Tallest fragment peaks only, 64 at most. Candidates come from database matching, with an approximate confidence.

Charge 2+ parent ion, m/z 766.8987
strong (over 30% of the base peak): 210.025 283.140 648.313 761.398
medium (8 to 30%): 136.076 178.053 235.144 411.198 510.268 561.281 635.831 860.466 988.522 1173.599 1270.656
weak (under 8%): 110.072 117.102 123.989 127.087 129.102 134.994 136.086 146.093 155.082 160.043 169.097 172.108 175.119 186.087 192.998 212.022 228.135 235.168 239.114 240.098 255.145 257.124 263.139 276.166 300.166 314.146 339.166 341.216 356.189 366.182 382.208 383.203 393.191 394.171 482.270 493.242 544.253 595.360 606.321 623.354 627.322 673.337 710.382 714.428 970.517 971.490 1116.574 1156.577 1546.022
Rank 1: YVPGQQVISPGMTR
Conf.: firm
Competing matches: n/a
Mods: none; Elemental formula: C67H109N19O20S; Theoretical neutral mass: 1531.7817 Da; Error: +0.7 ppm; Share of listed intensity explained: 64%; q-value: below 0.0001; Protein: tRNA pseudouridine synthase A-like protein (LtaPh_1909300, A0A640KFM5); Species: Leishmania tarentolae; Measured neutral mass: 1531.783 Da
Identified fragments:
175.119  y1
276.166  y2
561.281  y5
648.313  y6
761.398  y7
860.466  y8
988.522  y9
1116.574  y10
1173.599  y11
1270.656  y12
635.831  y12^2
263.139  b2
544.253  y5-NH3
970.517  y9-H2O
971.490  y9-NH3
1156.577  y11-NH3
627.322  y12-NH3^2
235.144  a2
127.087  PG-CO internal
155.082  PG internal
186.087  GQ internal
228.135  QV internal
257.124  QQ internal
283.140  PGQ internal
314.146  GQQ internal
341.216  QVI internal
382.208  VPGQ internal
411.198  PGQQ internal
510.268  PGQQV internal
623.354  PGQQVI internal
136.076  imm Y

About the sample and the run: The study covers Leishmania tarentolae and Trypanosoma cruzi cruzi. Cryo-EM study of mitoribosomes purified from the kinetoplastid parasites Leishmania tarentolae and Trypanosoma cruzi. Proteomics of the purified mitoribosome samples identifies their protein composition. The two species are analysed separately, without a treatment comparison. Proteolytic enzyme: trypsin. MS2 spectra: HCD, acquired on Q Exactive.